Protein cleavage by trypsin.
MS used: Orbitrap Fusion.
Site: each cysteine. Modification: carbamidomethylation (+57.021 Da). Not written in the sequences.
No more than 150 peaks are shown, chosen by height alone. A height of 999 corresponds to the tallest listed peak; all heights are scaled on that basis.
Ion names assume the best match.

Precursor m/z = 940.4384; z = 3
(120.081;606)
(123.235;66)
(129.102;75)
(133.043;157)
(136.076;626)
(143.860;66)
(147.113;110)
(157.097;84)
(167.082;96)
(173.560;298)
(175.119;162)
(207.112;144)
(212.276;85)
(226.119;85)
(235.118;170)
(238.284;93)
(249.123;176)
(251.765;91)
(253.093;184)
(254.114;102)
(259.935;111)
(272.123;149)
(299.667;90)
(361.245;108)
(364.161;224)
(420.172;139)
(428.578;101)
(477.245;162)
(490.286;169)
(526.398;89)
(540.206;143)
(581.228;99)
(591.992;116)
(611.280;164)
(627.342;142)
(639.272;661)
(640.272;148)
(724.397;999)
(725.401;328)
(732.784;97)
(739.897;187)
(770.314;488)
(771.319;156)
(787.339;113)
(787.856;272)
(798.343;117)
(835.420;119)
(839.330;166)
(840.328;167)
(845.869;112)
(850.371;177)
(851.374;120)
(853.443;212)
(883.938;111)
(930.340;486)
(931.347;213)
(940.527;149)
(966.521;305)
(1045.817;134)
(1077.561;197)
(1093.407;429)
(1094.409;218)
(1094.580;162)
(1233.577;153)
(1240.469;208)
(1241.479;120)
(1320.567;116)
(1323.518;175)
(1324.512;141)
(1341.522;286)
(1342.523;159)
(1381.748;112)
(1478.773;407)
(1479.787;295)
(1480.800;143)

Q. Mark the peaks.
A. 147.113 = y1 +K, 361.245 = y3 +LT, 490.286 = y4 +E, 627.342 = y5 +H, 724.397 = y6 +P, 853.443 = y7 +E, 966.521 = y8 +L, 1094.580 = y9 +Q, 1381.748 = y12 +SSI, 1478.773 = y13 +P, 739.897 = y13 2+, 253.093 = b2 +HD, 540.206 = b5 +ETG, 639.272 = b6 +V, 770.314 = b7 +M, 930.340 = b8 +C, 1093.407 = b9 +Y, 1240.469 = b10 +F, 1341.522 = b11 +T, 129.102 = y1-H2O, 835.420 = y7-H2O, 1077.561 = y9-NH3, 1323.518 = b11-H2O, 611.280 = a6, 157.097 = int GV, 235.118 = int PH, 249.123 = int FT, 254.114 = int PSS-H2O, 272.123 = int PSS, 364.161 = int EPH, 477.245 = int LEPH, 120.081 = Imm-F, 133.043 = Imm-C(cam), 136.076 = Imm-Y, 640.272 = b6 13C, 725.401 = y6 13C, 771.319 = b7 13C, 931.347 = b8 13C, 1094.409 = b9 13C, 1241.479 = b10 13C, 1324.512 = b11-H2O 13C, 1342.523 = b11 13C, 1479.787 = y13 13C, 1480.800 = y13 13C2

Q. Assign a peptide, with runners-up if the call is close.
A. HDETGVMCYFTPSSIQLEPHELTK
Chance of being right: 0.99